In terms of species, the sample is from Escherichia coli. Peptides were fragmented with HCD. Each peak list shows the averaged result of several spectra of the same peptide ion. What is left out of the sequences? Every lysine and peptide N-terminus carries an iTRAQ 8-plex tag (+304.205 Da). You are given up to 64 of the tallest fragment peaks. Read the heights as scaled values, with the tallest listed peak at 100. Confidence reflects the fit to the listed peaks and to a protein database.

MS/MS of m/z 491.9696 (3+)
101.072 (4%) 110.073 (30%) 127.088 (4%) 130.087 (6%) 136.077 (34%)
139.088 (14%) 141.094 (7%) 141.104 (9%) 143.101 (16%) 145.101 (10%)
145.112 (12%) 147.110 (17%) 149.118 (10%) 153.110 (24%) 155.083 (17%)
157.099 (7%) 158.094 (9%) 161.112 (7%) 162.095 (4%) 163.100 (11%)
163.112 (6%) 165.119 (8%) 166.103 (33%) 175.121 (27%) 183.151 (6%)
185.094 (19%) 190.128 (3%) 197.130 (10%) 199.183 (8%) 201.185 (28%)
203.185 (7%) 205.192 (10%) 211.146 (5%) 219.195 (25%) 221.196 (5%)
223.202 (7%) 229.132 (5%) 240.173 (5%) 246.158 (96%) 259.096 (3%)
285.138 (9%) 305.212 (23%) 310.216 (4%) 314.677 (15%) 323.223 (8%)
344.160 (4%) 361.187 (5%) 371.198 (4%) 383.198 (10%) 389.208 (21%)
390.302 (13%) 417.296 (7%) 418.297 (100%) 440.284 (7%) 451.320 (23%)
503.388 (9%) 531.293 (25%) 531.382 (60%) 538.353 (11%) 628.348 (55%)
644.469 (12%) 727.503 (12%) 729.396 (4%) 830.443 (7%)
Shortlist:
- LLLTTPGIDAR 99%
Modifications: only the fixed ones
Monoisotopic mass: 1472.8869 Da
Intensity explained: 50%
Source protein: Inducible ornithine decarboxylase (speF, P24169)
Residues: 496-506
Protein's organism: Escherichia coli
Order taken from the database: G7-I8
Matched peaks:
ion	m/z
internal-PG-CO	127.09
internal-PG	155.08
y1-NH3	158.09
y1	175.12
y2-NH3	229.13
y2	246.16
whole tag	305.21
y6++	314.68
y3-NH3	344.16
y3	361.19
internal-PGID	383.20
a1	390.30
b1	418.30
a2	503.39
y5	531.29
b2	531.38
y6	628.35
b3	644.47
b4-H2O	727.50
y7	729.40
y8	830.44